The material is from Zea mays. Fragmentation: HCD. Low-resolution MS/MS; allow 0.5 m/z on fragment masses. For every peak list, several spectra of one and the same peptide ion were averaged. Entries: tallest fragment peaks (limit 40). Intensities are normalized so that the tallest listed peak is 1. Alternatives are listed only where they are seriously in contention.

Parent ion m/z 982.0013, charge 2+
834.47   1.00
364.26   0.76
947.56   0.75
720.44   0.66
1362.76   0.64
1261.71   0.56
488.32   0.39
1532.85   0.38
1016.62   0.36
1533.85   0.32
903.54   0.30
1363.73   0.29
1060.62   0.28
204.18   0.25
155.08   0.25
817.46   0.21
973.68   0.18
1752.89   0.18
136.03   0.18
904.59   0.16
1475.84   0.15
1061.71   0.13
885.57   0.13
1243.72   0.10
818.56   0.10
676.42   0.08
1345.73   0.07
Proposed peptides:
  LPGYGLTSNIINGGLEC(+57.02)GK (prob. 99%)
Mods: carbamidomethylation on C17; Molecular formula: C85H139N23O28S; Stretches of unproven order: L1-P2, G3-Y4, S8-N9, G13-E16, G18-K19
Ions assigned: 136.03 [imm(Y)], 204.18 [y2], 364.26 [y3], 488.32 [b5], 720.44 [y7], 817.46 [y8-NH3], 818.56 [y8-NH3 13C], 834.47 [y8], 885.57 [b9-H2O], 903.54 [b9], 904.59 [b9 13C], 947.56 [y9], 1016.62 [b10], 1060.62 [y10], 1061.71 [y10 13C], 1243.72 [b12], 1261.71 [y12], 1345.73 [y13-NH3], 1362.76 [y13], 1363.73 [y13 13C], 1475.84 [y14], 1532.85 [y15], 1533.85 [y15 13C], 1752.89 [y17]